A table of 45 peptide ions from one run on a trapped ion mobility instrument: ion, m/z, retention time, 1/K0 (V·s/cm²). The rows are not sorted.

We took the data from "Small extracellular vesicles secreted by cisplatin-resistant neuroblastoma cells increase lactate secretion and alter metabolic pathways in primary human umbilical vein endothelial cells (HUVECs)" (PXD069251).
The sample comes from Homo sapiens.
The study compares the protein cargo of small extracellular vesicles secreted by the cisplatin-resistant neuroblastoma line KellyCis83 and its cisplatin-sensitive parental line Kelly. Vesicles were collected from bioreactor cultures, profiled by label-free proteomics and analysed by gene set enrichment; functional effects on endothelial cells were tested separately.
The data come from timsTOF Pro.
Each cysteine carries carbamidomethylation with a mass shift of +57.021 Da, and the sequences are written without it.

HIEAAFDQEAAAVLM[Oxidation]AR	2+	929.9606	38.0	1.134
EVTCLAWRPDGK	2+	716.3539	23.9	0.983
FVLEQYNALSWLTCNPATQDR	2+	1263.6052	55.0	1.311
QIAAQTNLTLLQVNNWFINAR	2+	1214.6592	55.7	1.289
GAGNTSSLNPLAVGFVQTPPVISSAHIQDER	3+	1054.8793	46.0	1.041
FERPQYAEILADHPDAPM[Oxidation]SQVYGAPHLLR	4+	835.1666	35.8	1.123
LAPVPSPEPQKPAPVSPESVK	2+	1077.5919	24.6	1.237
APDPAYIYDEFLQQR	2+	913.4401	47.8	1.112
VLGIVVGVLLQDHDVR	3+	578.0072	47.0	0.873
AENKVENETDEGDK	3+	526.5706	8.0	0.763
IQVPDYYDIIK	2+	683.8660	42.9	0.973
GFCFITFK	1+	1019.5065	41.8	1.219
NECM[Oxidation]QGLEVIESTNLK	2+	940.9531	33.4	1.128
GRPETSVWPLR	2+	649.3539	25.4	0.941
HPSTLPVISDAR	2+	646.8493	21.0	0.953
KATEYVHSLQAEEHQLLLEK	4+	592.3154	29.8	0.885
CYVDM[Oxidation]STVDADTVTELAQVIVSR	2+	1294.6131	55.6	1.337
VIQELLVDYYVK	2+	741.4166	44.0	1.052
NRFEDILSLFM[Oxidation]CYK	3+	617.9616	52.7	0.884
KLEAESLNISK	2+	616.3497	18.4	0.940
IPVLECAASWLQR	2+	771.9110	48.7	1.037
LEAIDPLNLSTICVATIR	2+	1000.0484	52.9	1.175
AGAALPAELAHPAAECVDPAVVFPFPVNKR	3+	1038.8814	45.9	1.222
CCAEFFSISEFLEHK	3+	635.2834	48.4	0.906
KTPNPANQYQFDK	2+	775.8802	15.6	1.016
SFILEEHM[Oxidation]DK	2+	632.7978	19.0	0.958
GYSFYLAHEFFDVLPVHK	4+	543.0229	50.2	0.844
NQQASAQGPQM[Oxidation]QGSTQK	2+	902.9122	9.1	1.069
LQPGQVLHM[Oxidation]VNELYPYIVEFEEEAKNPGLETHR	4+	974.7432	54.3	1.121
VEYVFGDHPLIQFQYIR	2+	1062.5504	46.5	1.230
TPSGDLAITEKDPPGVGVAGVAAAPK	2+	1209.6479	31.4	1.282
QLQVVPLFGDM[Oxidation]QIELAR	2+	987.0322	49.4	1.186
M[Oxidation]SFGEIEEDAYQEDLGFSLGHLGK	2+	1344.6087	47.6	1.341
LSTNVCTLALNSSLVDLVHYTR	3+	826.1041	49.3	1.065
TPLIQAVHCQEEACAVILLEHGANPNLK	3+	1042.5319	42.1	1.226
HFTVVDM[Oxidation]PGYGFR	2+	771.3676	27.7	1.022
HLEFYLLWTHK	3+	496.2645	39.0	0.797
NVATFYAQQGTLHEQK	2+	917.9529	21.4	1.172
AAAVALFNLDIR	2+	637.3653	46.5	0.953
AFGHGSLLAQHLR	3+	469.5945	19.7	0.803
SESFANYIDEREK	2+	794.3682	24.1	1.045
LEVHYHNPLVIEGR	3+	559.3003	26.5	0.802
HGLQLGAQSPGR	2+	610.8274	13.5	0.917
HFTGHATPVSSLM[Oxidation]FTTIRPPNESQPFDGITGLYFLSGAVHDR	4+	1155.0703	48.9	1.260
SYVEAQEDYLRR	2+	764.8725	20.9	1.035